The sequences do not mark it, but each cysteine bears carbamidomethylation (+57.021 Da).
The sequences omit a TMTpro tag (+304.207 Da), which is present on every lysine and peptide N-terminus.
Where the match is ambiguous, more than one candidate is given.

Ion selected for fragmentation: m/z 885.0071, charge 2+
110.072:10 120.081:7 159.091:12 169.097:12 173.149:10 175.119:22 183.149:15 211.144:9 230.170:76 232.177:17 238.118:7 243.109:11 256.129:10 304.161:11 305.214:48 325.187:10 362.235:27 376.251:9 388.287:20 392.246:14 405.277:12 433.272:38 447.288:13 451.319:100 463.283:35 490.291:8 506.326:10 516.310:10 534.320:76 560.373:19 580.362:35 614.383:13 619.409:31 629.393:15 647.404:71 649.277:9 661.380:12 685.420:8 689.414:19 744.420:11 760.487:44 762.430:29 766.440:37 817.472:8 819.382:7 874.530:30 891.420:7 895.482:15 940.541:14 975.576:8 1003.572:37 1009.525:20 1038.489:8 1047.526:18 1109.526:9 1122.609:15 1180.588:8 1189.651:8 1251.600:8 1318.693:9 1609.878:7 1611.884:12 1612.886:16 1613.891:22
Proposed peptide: GATILNEWEK
Reliability: confident, 99%
Alternatives: nothing close
Elemental formula: C68[13C]14H131N15[15N]4O23; Monoisotopic mass: 1768.0016 Da; Cleavages seen: 9 of 9; Observed mass: 1768.000 Da
Ion assignments:
451.319: y1
580.362: y2
766.440: y3
895.482: y4
1009.525: y5
1122.609: y6
362.235: b1
433.272: b2
534.320: b3
647.404: b4
760.487: b5
874.530: b6
1003.572: b7
1189.651: b8
1318.693: b9
516.310: b3-H2O
629.393: b4-H2O
405.277: a2
506.326: a3
619.409: a4
975.576: a7
159.091: immonium W
305.214: tag ion

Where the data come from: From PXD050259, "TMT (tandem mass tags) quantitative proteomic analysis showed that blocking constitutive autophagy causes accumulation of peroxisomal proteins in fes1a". Source species: Arabidopsis thaliana. Experimental condition: material: seedlings; medium: MS solid medium. The proteins had been digested by trypsin. The peptide ions were fragmented by HCD; the mass spectrometer was Q Exactive HF.